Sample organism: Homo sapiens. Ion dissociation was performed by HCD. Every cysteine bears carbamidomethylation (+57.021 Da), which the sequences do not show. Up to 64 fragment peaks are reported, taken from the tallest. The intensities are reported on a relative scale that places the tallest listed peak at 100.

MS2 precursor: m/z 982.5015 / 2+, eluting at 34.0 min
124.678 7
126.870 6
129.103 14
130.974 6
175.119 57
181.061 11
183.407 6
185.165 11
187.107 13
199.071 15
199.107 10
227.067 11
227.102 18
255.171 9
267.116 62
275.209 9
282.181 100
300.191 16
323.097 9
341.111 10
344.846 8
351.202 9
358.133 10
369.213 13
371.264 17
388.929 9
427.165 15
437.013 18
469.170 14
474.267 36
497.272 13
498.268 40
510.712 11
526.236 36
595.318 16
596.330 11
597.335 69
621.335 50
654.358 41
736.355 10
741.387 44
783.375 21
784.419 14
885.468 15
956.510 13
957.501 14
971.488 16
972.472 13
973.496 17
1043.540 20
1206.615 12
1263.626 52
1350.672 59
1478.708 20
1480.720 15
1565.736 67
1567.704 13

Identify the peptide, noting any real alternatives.
1. VSLVSGASGYSATSTSSFKK 99%

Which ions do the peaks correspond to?
129.10 (y1-H2O), 187.11 (b2), 275.21 (y2), 282.18 (b3-H2O), 300.19 (b3), 596.33 (y5), 783.38 (y16++), 784.42 (y7), 885.47 (y8), 956.51 (y9), 973.50 (precursor-H2O++), 1043.54 (y10), 1206.62 (y11), 1263.63 (y12), 1350.67 (y13), 1478.71 (y15), 1565.74 (y16)